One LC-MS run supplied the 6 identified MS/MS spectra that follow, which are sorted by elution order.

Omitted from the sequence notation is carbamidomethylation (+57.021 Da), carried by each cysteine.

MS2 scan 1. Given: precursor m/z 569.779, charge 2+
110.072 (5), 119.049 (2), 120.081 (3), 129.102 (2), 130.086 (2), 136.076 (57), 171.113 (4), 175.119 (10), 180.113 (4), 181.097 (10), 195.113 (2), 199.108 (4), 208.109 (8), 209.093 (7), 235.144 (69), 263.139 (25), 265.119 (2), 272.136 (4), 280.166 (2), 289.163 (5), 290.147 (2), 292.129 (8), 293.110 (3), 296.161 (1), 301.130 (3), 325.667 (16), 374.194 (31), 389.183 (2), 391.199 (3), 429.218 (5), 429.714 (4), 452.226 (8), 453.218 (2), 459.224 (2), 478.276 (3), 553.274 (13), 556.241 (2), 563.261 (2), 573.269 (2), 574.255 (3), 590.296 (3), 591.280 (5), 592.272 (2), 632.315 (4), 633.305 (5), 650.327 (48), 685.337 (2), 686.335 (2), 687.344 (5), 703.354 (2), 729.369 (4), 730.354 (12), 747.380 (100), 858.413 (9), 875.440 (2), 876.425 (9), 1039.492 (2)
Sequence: VYQ(deam)PPTYNR - 98%
Bond coverage: 8 of 8
Protein's organism: Homo sapiens
Residues whose order the peaks leave open: none
Fragment matches: 136.076: immonium Y, 171.113: int PT-CO, 175.119: y1, 181.097: int PT-H2O, 195.113: int PP, 199.108: int PT, 235.144: a2, 263.139: b2, 265.119: int TY, 272.136: y2-NH3, 289.163: y2, 296.161: int PPT, 325.667: y5^2, 374.194: y6^2, 429.714: y7-H2O^2, 452.226: y3, 459.224: int PPTY, 553.274: y4, 573.269: int PPTYN, 632.315: y5-H2O, 633.305: y5-NH3, 650.327: y5, 729.369: y6-H2O, 730.354: y6-NH3, 747.380: y6, 858.413: y7-H2O, 876.425: y7, 1039.492: y8

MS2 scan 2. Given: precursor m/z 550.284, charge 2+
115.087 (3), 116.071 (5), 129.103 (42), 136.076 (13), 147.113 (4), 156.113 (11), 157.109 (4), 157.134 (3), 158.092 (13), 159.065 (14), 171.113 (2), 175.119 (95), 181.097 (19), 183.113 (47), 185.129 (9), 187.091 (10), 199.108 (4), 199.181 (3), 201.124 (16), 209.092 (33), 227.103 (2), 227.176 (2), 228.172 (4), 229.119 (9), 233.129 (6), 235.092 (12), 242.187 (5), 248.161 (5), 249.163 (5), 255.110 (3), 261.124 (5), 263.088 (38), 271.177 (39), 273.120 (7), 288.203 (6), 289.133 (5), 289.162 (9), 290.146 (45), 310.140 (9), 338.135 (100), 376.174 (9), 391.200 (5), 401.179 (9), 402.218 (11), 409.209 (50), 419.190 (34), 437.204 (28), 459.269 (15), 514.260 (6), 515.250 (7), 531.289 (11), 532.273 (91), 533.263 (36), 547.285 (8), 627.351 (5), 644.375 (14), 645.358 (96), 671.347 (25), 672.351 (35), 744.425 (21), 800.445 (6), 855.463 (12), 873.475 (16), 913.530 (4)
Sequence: EPEVLLEN(deam)R - 99%
Bond coverage: 7 of 8
Protein's organism: Homo sapiens
Residues whose order the peaks leave open: E1-P2
Fragment matches: 157.109: y1-H2O, 158.092: y1-NH3, 175.119: y1, 199.108: a2, 199.181: int LL-CO, 201.124: int EV-CO, 209.092: b2-H2O, 227.103: b2, 227.176: int LL, 229.119: int EV, 273.120: y2-NH3, 290.146: y2, 338.135: b3-H2O, 401.179: y3-H2O, 419.190: y3, 437.204: b4-H2O, 514.260: y4-H2O, 515.250: y4-NH3, 532.273: y4, 627.351: y5-H2O, 645.358: y5, 744.425: y6, 855.463: y7-H2O, 873.475: y7

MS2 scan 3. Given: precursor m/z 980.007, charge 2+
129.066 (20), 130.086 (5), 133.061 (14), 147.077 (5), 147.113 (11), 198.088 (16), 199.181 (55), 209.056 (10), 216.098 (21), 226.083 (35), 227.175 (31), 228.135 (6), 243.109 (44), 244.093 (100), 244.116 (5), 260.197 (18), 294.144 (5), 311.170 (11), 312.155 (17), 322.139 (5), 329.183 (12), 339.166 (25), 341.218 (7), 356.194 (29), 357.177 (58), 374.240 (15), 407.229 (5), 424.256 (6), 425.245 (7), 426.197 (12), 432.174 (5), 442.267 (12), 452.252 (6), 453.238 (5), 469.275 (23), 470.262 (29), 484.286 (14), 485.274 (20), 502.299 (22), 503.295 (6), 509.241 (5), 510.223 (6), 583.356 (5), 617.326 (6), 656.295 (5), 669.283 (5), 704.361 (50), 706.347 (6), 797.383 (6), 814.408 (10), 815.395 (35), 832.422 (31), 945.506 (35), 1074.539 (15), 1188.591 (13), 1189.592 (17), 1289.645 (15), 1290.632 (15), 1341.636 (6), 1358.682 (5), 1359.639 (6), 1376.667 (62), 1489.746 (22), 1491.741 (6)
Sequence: IINQ(deam)ISTNEIQSDQNLK - 90%; alternatively IIN(deam)QISTNEIQSDQNLK - 5%
Localization is not certain.
Bond coverage: 15 of 16
Protein's organism: Homo sapiens
Residues whose order the peaks leave open: none
Fragment matches, assuming the first: 130.086: y1-NH3, 147.113: y1, 198.088: int TN-H2O, 199.181: a2, 216.098: int TN, 227.175: b2, 228.135: int IN, 243.109: int QN, 244.093: int NQ(deam), 260.197: y2, 311.170: int IQS-H2O, 329.183: int IQS, 341.218: b3, 356.194: int QNL, 357.177: int INQ(deam), 374.240: y3, 432.174: int STNE, 442.267: a4, 452.252: b4-H2O, 453.238: b4-NH3, 470.262: b4, 484.286: y4-H2O, 485.274: y4-NH3, 502.299: y4, 617.326: y5, 704.361: y6, 814.408: y7-H2O, 815.395: y7-NH3, 832.422: y7, 945.506: y8, 1074.539: y9, 1188.591: y10, 1189.592: y10 13C, 1289.645: y11, 1359.639: y12-NH3, 1376.667: y12, 1489.746: y13

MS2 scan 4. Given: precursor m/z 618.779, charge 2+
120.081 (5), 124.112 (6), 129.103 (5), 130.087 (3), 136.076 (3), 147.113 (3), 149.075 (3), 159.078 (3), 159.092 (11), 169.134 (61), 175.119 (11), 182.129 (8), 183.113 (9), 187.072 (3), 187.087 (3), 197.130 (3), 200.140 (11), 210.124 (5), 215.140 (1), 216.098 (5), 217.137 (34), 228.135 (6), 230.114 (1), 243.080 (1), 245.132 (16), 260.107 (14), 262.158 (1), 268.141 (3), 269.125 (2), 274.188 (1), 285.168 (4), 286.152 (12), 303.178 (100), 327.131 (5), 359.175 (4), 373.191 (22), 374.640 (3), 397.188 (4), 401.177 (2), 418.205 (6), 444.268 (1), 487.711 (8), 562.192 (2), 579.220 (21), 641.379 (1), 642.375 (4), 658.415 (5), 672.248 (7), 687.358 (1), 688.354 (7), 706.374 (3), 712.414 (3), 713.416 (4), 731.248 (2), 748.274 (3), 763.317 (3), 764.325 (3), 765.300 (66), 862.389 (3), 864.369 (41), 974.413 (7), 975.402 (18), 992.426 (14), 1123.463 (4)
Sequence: LMQVWCDQ(deam)R - 99%
Bond coverage: 6 of 8
Protein's organism: Homo sapiens
Residues whose order the peaks leave open: C6-Q8
Fragment matches: 159.092: immonium W, 175.119: y1, 200.140: int QV-CO, 217.137: a2, 228.135: int QV, 245.132: b2, 260.107: int MQ, 286.152: y2-H2O, 359.175: int MQV, 373.191: b3, 374.640: y5-NH3^2, 401.177: y3-H2O, 487.711: y7-H2O^2, 562.192: y4-NH3, 579.220: y4, 748.274: y5-NH3, 765.300: y5, 864.369: y6, 974.413: y7-H2O, 975.402: y7-NH3, 992.426: y7, 1123.463: y8

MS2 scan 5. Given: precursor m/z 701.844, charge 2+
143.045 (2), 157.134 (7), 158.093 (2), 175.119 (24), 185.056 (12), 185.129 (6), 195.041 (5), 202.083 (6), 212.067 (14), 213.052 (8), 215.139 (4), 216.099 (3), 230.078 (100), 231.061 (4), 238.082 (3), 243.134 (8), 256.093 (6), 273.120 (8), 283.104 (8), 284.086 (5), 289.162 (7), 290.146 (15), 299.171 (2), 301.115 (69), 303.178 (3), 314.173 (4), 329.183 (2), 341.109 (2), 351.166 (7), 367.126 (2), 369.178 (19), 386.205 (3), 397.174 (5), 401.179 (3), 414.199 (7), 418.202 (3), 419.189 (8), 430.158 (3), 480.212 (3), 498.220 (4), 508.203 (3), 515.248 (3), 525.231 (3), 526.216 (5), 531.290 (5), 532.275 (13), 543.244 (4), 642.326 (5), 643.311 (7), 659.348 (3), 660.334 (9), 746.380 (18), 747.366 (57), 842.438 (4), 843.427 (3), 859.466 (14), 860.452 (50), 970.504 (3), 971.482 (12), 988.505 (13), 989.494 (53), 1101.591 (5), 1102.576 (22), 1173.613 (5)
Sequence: DNALELSQLEN(deam)R - 99%
Bond coverage: 10 of 11
Protein's organism: Homo sapiens
Residues whose order the peaks leave open: D1-N2
Fragment matches: 157.134: int AL-CO, 158.093: y1-NH3, 175.119: y1, 185.129: int AL, 202.083: a2, 212.067: b2-H2O, 213.052: b2-NH3, 215.139: int LE-CO, 216.099: int SQ, 230.078: b2, 243.134: int LE, 273.120: a3, 283.104: b3-H2O, 284.086: b3-NH3, 290.146: y2, 299.171: int NAL, 301.115: b3, 314.173: int ALE, 329.183: int LSQ, 386.205: a4, 397.174: b4-NH3, 401.179: y3-H2O, 414.199: b4, 419.189: y3, 515.248: y4-NH3, 525.231: b5-H2O, 526.216: b5-NH3, 532.275: y4, 543.244: b5, 642.326: y5-H2O, 643.311: y5-NH3, 660.334: y5, 747.366: y6, 842.438: y7-H2O, 843.427: y7-NH3, 860.452: y7, 971.482: y8-H2O, 989.494: y8, 1102.576: y9, 1173.613: y10

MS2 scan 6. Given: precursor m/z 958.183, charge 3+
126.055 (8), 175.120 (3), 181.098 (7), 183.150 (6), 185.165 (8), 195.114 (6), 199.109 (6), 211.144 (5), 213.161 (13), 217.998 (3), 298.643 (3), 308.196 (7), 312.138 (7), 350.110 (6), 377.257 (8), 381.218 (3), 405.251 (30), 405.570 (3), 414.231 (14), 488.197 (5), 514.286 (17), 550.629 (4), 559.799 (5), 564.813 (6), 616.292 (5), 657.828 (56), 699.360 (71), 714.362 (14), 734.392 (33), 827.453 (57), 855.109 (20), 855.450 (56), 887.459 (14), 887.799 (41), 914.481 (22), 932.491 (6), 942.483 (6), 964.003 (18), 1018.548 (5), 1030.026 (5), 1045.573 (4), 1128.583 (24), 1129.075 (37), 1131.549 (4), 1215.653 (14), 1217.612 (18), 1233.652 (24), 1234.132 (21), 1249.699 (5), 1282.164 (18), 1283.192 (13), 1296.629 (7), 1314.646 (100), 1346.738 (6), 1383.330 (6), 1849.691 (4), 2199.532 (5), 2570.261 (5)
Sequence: VLPPPLPTMPTLTSLPSSTDKPSGPWR - 90%
Bond coverage: 10 of 26
Protein's organism: Homo sapiens
Residues whose order the peaks leave open: V1-L2, P5-L6, P7-M9, P10-L15, P16-T19, P22-W26
Fragment matches: 175.120: y1, 181.098: int PT-H2O, 183.150: int LP-CO, 185.165: a2, 195.114: int PP, 199.109: int PT, 211.144: int LP, 213.161: b2, 308.196: int LPP, 405.251: int LPPP, 414.231: y7^2, 488.197: int PSSTD, 616.292: int PSSTDK, 657.828: y12^2, 699.360: y6, 827.453: y7, 855.109: y24^3, 855.450: y24^3 13C, 942.483: y8, 964.003: y18^2, 1128.583: y21^2, 1129.075: y21^2 13C, 1233.652: y23^2, 1282.164: y24^2, 1296.629: y12-H2O, 1314.646: y12

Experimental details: The sample derives from Homo sapiens. Proteolysis: trypsin. Which fragmentation method? HCD.